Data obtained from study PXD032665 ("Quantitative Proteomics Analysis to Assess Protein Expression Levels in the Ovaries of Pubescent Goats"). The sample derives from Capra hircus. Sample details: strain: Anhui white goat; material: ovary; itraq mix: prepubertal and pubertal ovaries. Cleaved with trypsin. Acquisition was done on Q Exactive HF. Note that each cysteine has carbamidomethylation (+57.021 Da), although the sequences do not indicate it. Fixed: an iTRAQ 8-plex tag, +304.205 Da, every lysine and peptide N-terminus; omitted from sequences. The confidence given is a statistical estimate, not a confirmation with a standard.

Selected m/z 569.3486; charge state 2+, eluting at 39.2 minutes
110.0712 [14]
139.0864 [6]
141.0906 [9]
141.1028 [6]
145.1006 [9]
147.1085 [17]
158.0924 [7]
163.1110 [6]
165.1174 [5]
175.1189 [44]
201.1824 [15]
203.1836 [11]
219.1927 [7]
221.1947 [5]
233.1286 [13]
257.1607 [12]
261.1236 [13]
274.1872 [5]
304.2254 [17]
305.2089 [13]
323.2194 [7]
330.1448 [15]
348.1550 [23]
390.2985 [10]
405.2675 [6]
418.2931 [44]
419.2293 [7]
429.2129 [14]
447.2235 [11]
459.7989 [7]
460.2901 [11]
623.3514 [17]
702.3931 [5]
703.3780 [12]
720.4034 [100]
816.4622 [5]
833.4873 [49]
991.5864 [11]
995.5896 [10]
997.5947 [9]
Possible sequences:
  LPYSVVR: 0.50
  IPYSVVR: 0.50
The sequence fits with Ile and with Leu.
Measured neutral mass: 1136.683 Da
Marked peaks under the best match:
y1-NH3 158.0924
y1 175.1189
internal PY-CO 233.1286
y2-NH3 257.1607
internal PY 261.1236
y2 274.1872
internal PYS-H2O 330.1448
internal PYS 348.1550
a1 390.2985
b1 418.2931
internal PYSV 447.2235
y4 460.2901
y5 623.3514
y6-H2O 702.3931
y6-NH3 703.3780
y6 720.4034